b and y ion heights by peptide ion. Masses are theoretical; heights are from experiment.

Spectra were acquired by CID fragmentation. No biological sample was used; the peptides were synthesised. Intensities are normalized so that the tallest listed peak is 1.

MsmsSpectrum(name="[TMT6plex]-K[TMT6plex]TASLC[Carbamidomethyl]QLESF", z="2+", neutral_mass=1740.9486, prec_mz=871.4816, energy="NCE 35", ions={
    745.426: (1.00, "b9++"),
    624.363: (0.48, "b7++"),
    788.942: (0.47, "b10++"),
    680.905: (0.45, "b8++"),
    560.333: (0.07, "b6++"),
    959.629: (0.06, "b5"),
    1119.660: (0.06, "b6"),
    587.428: (0.04, "b1"),
    759.513: (0.04, "b3"),
    1247.718: (0.04, "b7"),
    846.545: (0.03, "b4"),
    480.318: (0.02, "b5++"),
    623.304: (0.02, "y5"),
    688.476: (0.02, "b2"),
    1360.802: (0.02, "b8"),
    783.334: (0.01, "y6")
})

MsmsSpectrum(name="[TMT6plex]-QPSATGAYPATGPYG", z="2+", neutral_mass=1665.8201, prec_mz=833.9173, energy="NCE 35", ions={
    1005.520: (1.00, "b8"),
    662.314: (0.94, "y7"),
    1173.610: (0.18, "b10"),
    1274.658: (0.14, "b11"),
    842.457: (0.12, "b7"),
    1331.679: (0.10, "b12"),
    494.225: (0.09, "y5"),
    393.177: (0.07, "y4"),
    336.155: (0.06, "y3"),
    714.398: (0.06, "b5"),
    613.351: (0.04, "b4"),
    771.420: (0.04, "b6"),
    1054.484: (0.04, "y11"),
    358.229: (0.03, "b1"),
    953.436: (0.03, "y10"),
    1309.606: (0.03, "y14"),
    542.314: (0.01, "b3"),
    565.262: (0.01, "y6"),
    1102.573: (0.01, "b9")
})

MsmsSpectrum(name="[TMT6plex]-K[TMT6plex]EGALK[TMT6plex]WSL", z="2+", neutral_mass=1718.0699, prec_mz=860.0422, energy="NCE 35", ions={
    657.939: (1.00, "b6++"),
    750.979: (0.68, "b7++"),
    794.495: (0.63, "b8++"),
    587.428: (0.31, "b1"),
    716.471: (0.31, "b2"),
    1003.614: (0.30, "y7"),
    844.529: (0.22, "b4"),
    1132.656: (0.21, "y8"),
    773.492: (0.19, "b3"),
    762.471: (0.16, "y4"),
    957.613: (0.12, "b5"),
    875.555: (0.06, "y5"),
    946.592: (0.01, "y6")
})

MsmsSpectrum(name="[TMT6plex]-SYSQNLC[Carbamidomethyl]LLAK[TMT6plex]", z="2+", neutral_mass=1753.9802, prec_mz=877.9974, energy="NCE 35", ions={
    833.512: (1.00, "y5"),
    1308.682: (0.80, "b9"),
    447.313: (0.79, "y2"),
    376.276: (0.68, "y1"),
    809.399: (0.63, "b5"),
    922.483: (0.62, "b6"),
    560.397: (0.60, "y3"),
    1195.598: (0.59, "b8"),
    1379.719: (0.56, "b10"),
    1082.514: (0.53, "b7"),
    1060.639: (0.45, "y7"),
    673.481: (0.44, "y4"),
    1275.729: (0.44, "y9"),
    946.596: (0.40, "y6"),
    695.356: (0.38, "b4"),
    480.266: (0.27, "b2"),
    567.298: (0.26, "b3"),
    1438.793: (0.25, "y10"),
    1188.697: (0.22, "y8"),
    317.202: (0.20, "b1")
})

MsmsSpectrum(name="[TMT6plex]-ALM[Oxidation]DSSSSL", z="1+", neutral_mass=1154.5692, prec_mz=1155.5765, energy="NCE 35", ions={
    676.354: (1.00, "b4"),
    1024.482: (0.71, "b8"),
    937.450: (0.54, "b7"),
    850.418: (0.37, "b6"),
    763.386: (0.26, "b5"),
    414.291: (0.25, "b2"),
    855.376: (0.23, "y8"),
    561.327: (0.14, "b3"),
    742.292: (0.03, "y7")
})

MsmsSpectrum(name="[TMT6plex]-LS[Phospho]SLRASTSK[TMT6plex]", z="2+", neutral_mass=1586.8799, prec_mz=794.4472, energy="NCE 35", ions={
    722.425: (1.00, "y5"),
    1078.642: (0.79, "y8"),
    376.276: (0.45, "y1"),
    651.387: (0.39, "y4"),
    866.470: (0.32, "b5"),
    564.355: (0.31, "y3"),
    463.308: (0.28, "y2"),
    343.254: (0.27, "b1"),
    878.526: (0.27, "y6"),
    539.825: (0.23, "y8++"),
    991.610: (0.22, "y7"),
    623.324: (0.15, "y9++"),
    937.507: (0.14, "b6"),
    510.253: (0.12, "b2"),
    710.369: (0.12, "b4"),
    563.297: (0.08, "b8++"),
    1212.619: (0.08, "b9"),
    1245.640: (0.08, "y9"),
    496.309: (0.07, "y7++"),
    1024.539: (0.06, "b7"),
    606.813: (0.05, "b9++"),
    597.285: (0.04, "b3"),
    439.766: (0.02, "y6++"),
    512.773: (0.02, "b7++"),
    1125.587: (0.02, "b8")
})

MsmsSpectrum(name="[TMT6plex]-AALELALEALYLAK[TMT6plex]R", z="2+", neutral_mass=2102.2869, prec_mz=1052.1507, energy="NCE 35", ions={
    614.371: (1.00, "b4"),
    798.492: (0.88, "b6"),
    1305.809: (0.82, "y9"),
    727.455: (0.76, "b5"),
    485.328: (0.74, "b3"),
    1376.846: (0.68, "y10"),
    1192.725: (0.65, "y8"),
    911.576: (0.62, "b7"),
    1489.930: (0.62, "y11"),
    965.095: (0.59, "b14++"),
    1063.682: (0.53, "y7"),
    1111.656: (0.53, "b9"),
    879.561: (0.50, "y5"),
    745.469: (0.38, "y11++"),
    1732.057: (0.38, "y13"),
    372.244: (0.29, "b2"),
    1224.740: (0.26, "b10"),
    1387.803: (0.24, "b11"),
    1618.973: (0.24, "y12"),
    1929.182: (0.21, "b14"),
    301.207: (0.18, "b1"),
    992.645: (0.18, "y6"),
    1040.619: (0.18, "b8"),
    603.414: (0.15, "y3"),
    1803.094: (0.15, "y14"),
    809.990: (0.12, "y12++"),
    596.866: (0.09, "y8++"),
    716.498: (0.09, "y4"),
    902.051: (0.09, "y14++"),
    532.377: (0.06, "y2"),
    653.408: (0.06, "y9++"),
    1500.887: (0.06, "b12"),
    1571.925: (0.06, "b13")
})

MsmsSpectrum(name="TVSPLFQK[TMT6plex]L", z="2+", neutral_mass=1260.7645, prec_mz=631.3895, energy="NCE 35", ions={
    531.331: (1.00, "y7++"),
    487.815: (0.89, "y6++"),
    565.842: (0.78, "b8++"),
    489.360: (0.22, "y2"),
    974.624: (0.14, "y6"),
    764.487: (0.13, "y4"),
    288.155: (0.10, "b3"),
    1061.656: (0.10, "y7"),
    645.361: (0.06, "b6"),
    773.419: (0.06, "b7"),
    498.292: (0.05, "b5"),
    201.123: (0.03, "b2"),
    439.289: (0.03, "y5++"),
    385.208: (0.02, "b4"),
    877.571: (0.02, "y5"),
    580.866: (0.01, "y8++")
})

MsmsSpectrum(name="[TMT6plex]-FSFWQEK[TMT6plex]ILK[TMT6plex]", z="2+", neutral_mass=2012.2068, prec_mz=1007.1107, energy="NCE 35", ions={
    818.995: (1.00, "y9++"),
    959.702: (0.88, "y4"),
    1637.946: (0.77, "b9"),
    762.934: (0.74, "b8++"),
    1054.520: (0.58, "b6"),
    376.276: (0.55, "y1"),
    1411.777: (0.50, "b7"),
    1402.882: (0.47, "y7"),
    1524.861: (0.47, "b8"),
    706.392: (0.46, "b7++"),
    1216.803: (0.46, "y6"),
    925.477: (0.45, "b5"),
    489.360: (0.44, "y2"),
    1088.744: (0.44, "y5"),
    611.339: (0.43, "b3"),
    1636.983: (0.42, "y9"),
    797.418: (0.39, "b4"),
    819.476: (0.37, "b9++"),
    377.239: (0.33, "b1"),
    464.271: (0.32, "b2"),
    602.444: (0.29, "y3"),
    701.945: (0.28, "y7++"),
    775.479: (0.23, "y8++"),
    1549.951: (0.18, "y8"),
    608.905: (0.07, "y6++"),
    544.876: (0.06, "y5++")
})

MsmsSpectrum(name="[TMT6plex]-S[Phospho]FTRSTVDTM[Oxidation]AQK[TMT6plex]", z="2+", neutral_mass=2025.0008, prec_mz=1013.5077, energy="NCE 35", ions={
    823.455: (1.00, "y5"),
    1203.561: (0.48, "b8"),
    938.481: (0.20, "y6"),
    825.873: (0.14, "b12++"),
    1225.630: (0.12, "y9"),
    376.276: (0.11, "y1"),
    815.427: (0.11, "y12++"),
    575.371: (0.09, "y3"),
    741.893: (0.08, "y11++"),
    1088.534: (0.08, "b7"),
    722.407: (0.05, "y4"),
    801.386: (0.05, "b4"),
    504.334: (0.04, "y2"),
    761.844: (0.04, "b11++"),
    888.418: (0.04, "b5"),
    989.465: (0.04, "b6"),
    1037.550: (0.04, "y7"),
    1650.740: (0.04, "b12"),
    1138.598: (0.03, "y8"),
    1482.778: (0.03, "y11"),
    1381.731: (0.02, "y10"),
    1522.681: (0.02, "b11"),
    1629.847: (0.02, "y12"),
    397.169: (0.01, "b1"),
    1451.644: (0.01, "b10")
})

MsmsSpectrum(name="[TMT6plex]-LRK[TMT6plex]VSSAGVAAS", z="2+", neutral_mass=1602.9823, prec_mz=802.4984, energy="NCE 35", ions={
    714.459: (1.00, "b10++"),
    749.977: (0.83, "b11++"),
    678.940: (0.66, "b9++"),
    629.406: (0.39, "b8++"),
    600.895: (0.05, "b7++"),
    565.377: (0.02, "b6++"),
    1257.804: (0.02, "b8"),
    499.355: (0.01, "b2"),
    631.375: (0.01, "y11++"),
    748.384: (0.01, "y9"),
    955.682: (0.01, "b4"),
    1105.641: (0.01, "y10"),
    1356.873: (0.01, "b9")
})